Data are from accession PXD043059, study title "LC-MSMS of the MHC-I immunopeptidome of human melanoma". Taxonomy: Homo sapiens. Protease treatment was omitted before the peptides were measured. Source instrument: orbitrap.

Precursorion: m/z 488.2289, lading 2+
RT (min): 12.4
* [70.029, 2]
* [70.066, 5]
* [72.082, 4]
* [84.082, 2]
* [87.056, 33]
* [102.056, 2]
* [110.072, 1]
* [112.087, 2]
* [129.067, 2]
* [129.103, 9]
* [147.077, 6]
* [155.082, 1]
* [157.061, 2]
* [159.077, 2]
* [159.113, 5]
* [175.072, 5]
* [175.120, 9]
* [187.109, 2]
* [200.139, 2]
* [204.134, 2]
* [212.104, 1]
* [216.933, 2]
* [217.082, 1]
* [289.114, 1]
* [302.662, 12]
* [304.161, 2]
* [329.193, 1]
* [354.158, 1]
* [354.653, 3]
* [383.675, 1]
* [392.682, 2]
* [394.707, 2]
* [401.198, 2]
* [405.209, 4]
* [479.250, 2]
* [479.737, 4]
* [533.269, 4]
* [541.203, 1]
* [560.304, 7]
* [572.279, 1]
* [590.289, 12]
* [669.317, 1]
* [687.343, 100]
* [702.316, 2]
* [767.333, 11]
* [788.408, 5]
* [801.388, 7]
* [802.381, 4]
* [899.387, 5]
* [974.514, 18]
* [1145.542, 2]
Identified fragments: y1 +R 175.120, y2 +E 304.161, y3 +T 405.209, y4 +Q 533.269, y5 +G 590.289, y6 +P 687.343, y7 +N 801.388, y7^2 401.198, b2 +SS 175.072, b3 +N 289.114, y5-H2O 572.279, y7-NH3^2 392.682, b2-H2O 157.061, a2 147.077, internal-PG 155.082, internal-NP 212.104, immonium P 70.066, immonium N 87.056, immonium E 102.056, immonium R-NH3 112.087
ID: SSNPGQTER
Probability: 0.99
Mods: none
Elemental formula: C37H62N14O17
Precursor mass error: +1.5 ppm
Explained intensity: 63%
Protein's organism: Homo sapiens
Observed mass: 974.443 Da
Residues whose order the peaks leave open: none